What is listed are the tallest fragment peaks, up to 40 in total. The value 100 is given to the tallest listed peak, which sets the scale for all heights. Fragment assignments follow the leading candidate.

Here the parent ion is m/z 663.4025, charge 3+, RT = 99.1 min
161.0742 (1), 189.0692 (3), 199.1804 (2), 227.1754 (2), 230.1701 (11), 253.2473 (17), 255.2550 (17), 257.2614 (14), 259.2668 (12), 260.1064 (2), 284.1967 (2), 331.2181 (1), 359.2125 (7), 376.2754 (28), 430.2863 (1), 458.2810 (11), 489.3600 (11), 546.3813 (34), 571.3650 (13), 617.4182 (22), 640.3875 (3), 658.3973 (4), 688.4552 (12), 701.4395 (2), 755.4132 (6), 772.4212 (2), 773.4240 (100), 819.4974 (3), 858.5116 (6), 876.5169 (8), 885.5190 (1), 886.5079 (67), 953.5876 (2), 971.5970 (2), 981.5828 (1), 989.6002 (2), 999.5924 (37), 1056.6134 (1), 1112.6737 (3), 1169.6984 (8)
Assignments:
  773.4240 b5
  886.5079 b6
  999.5924 b7
  546.3813 y3
  376.2754 y1
  617.4182 y4
  571.3650 b3
  688.4552 y5
  458.2810 b2
  230.1701 tag ion
  489.3600 y2
  1169.6984 b9
  876.5169 y7
  359.2125 b1
  858.5116 a6
  755.4132 b5-H2O
  658.3973 b4
  1112.6737 b8
  640.3875 b4-H2O
  189.0692 int. GM
  819.4974 y6
  199.1804 int. IL-CO
  284.1967 int. LLG
  989.6002 y8
  260.1064 int. GMA
  227.1754 int. IL
  971.5970 a7
  331.2181 a1
  430.2863 a2
  981.5828 b7-H2O
  161.0742 int. GM-CO
Suggested sequence: (+229.16)-EVLSDILLGMAAGLK(+229.16)
Confidence in the match: secure
Modifications: a TMT 6/10/11-plex tag on the N-terminus and a TMT 6/10/11-plex tag on K15 | Formula: C84[13C]8H160N18[15N]2O25S | Bond coverage: 14 of 14

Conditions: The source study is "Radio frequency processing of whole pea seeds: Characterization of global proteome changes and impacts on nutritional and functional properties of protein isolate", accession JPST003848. organism=Lathyrus oleraceus subsp. oleraceus. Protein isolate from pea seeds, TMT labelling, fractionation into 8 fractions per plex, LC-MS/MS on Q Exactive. Experimental condition: material: seed protein isolate. enzyme=trypsin. Data acquired on Q Exactive.